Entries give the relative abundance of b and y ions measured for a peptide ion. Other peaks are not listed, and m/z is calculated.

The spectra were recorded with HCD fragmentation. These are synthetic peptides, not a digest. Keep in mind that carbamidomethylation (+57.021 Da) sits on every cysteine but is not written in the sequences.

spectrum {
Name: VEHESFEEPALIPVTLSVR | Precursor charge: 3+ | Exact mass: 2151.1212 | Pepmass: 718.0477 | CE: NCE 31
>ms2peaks
{175.119, 3} = y1
{229.118, 1} = b2
{274.187, 1} = y2
{361.219, 2} = y3
{366.177, 2} = b3
{386.240, 15} = y7++
{442.782, 1} = y8++
{474.303, 3} = y4
{494.206, 1} = b8++
{495.220, 4} = b4
{542.733, 8} = b9++
{575.351, 16} = y5
{578.251, 6} = b10++
{582.252, 3} = b5
{583.369, 1} = y11++
{634.793, 3} = b11++
{674.420, 6} = y6
{691.335, 1} = b12++
{729.320, 4} = b6
{771.472, 100} = y7
{858.363, 8} = b7
{884.556, 9} = y8
{987.405, 24} = b8
{997.640, 4} = y9
{1068.678, 1} = y10
{1084.458, 1} = b9
{1155.495, 18} = b10
{1165.730, 1} = y11
{1268.579, 12} = b11
{1381.663, 3} = b12
}

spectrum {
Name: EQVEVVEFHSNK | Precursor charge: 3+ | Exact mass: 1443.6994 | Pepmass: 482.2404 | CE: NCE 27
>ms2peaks
{131.081, 1} = y2++
{147.113, 8} = y1
{243.127, 4} = y4++
{258.108, 25} = b2
{261.156, 8} = y2
{316.661, 14} = y5++
{348.188, 24} = y3
{357.177, 3} = b3
{381.182, 22} = y6++
{430.717, 100} = y7++
{480.251, 96} = y8++
{485.247, 27} = y4
{544.772, 87} = y9++
{549.267, 1} = b9++
{585.288, 7} = b5
{594.306, 73} = y10++
{632.315, 40} = y5
{658.336, 1} = y11++
{761.358, 56} = y6
{813.399, 1} = b7
{860.426, 48} = y7
{959.495, 21} = y8
{1088.537, 5} = y9
}

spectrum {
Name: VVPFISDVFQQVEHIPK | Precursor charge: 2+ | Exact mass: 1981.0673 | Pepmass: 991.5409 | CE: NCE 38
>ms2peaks
{147.113, 19} = y1
{199.144, 19} = b2
{244.166, 100} = y2
{296.197, 7} = b3
{357.250, 14} = y3
{443.265, 2} = b4
{494.309, 13} = y4
{556.349, 1} = b5
{563.306, 4} = y9++
{623.351, 14} = y5
{713.870, 2} = y12++
{722.420, 7} = y6
{758.408, 2} = b7
{850.478, 7} = y7
{892.473, 4} = y15++
{978.537, 8} = y8
{1125.605, 18} = y9
{1224.674, 10} = y10
{1339.700, 7} = y11
{1426.733, 15} = y12
{1539.817, 5} = y13
}

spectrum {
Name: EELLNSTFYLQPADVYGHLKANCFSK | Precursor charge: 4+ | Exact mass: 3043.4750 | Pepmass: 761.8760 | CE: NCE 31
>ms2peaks
{147.113, 2} = y1
{234.145, 3} = y2
{259.092, 8} = b2
{372.177, 5} = b3
{381.213, 2} = y3
{485.261, 2} = b4
{541.244, 2} = y4
{552.785, 1} = y9++
{569.615, 17} = y15+++
{581.295, 5} = y10++
{599.304, 3} = b5
{612.302, 1} = y16+++
{655.287, 1} = y5
{662.827, 4} = y11++
{686.336, 1} = b6
{704.351, 1} = y18+++
{712.361, 6} = y12++
{726.324, 6} = y6
{753.374, 2} = y19+++
{769.875, 8} = y13++
{787.383, 3} = b7
{797.406, 1} = b21+++
{805.393, 8} = y14++
{853.920, 100} = y15++
{854.419, 94} = y7
{917.949, 5} = y16++
{929.471, 1} = y24+++
{934.452, 5} = b8
{967.503, 3} = y8
{974.491, 6} = y17++
{1056.023, 4} = y18++
{1097.515, 4} = b9
{1104.562, 2} = y9
{1161.583, 4} = y10
{1180.081, 1} = y20++
{1210.599, 1} = b10
{1324.647, 2} = y11
{1423.715, 1} = y12
{1706.832, 1} = y15
}